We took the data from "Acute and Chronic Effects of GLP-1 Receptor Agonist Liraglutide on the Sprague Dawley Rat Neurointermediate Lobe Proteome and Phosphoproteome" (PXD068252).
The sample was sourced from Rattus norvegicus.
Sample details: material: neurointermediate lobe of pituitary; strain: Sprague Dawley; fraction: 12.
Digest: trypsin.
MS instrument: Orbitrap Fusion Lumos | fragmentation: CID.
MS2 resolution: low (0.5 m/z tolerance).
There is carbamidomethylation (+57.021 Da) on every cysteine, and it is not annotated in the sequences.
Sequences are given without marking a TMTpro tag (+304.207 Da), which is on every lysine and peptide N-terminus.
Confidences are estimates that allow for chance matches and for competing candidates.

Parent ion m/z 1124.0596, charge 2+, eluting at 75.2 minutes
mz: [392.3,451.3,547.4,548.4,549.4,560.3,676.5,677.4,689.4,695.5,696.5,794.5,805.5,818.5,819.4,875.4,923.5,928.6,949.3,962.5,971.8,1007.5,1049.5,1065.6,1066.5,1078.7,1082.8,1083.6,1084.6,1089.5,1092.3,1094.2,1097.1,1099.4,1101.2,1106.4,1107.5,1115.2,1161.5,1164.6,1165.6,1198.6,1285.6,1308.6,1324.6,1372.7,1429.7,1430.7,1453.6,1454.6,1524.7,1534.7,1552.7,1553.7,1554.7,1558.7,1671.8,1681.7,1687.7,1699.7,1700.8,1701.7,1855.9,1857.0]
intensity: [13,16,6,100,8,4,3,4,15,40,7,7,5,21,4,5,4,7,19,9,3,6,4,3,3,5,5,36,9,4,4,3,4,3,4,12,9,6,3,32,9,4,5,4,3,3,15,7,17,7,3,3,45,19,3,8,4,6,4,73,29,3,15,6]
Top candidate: SPAEEGSSDCEVFPK 99%
PTMs: only the fixed ones | Calculated monoisotopic mass: 2246.1022 Da | Error: +1.1 ppm | Bond coverage: 13 of 14 | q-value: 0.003 | Neutral mass: 2246.105 Da
Assignments:
392.3 → b1
451.3 → y1
548.4 → y2
549.4 → y2 iso1
560.3 → b3
677.4 → y3-H2O
689.4 → b4
695.5 → y3
696.5 → y3 iso1
794.5 → y4
818.5 → b5
819.4 → b5 iso1
875.4 → b6
923.5 → y5
928.6 → y14(2+)
962.5 → b7
1049.5 → b8
1065.6 → y6-H2O
1066.5 → y6-NH3
1083.6 → y6
1084.6 → y6 iso1
1115.2 → parent-H2O(2+)
1164.6 → b9
1165.6 → b9 iso1
1198.6 → y7
1285.6 → y8
1324.6 → b10
1372.7 → y9
1429.7 → y10
1430.7 → y10 iso1
1453.6 → b11
1454.6 → b11 iso1
1524.7 → a12
1534.7 → b12-H2O
1552.7 → b12
1553.7 → b12 iso1
1558.7 → y11
1671.8 → a13
1681.7 → b13-H2O
1687.7 → y12
1699.7 → b13
1700.8 → b13 iso1
1855.9 → y14
1857.0 → y14 iso1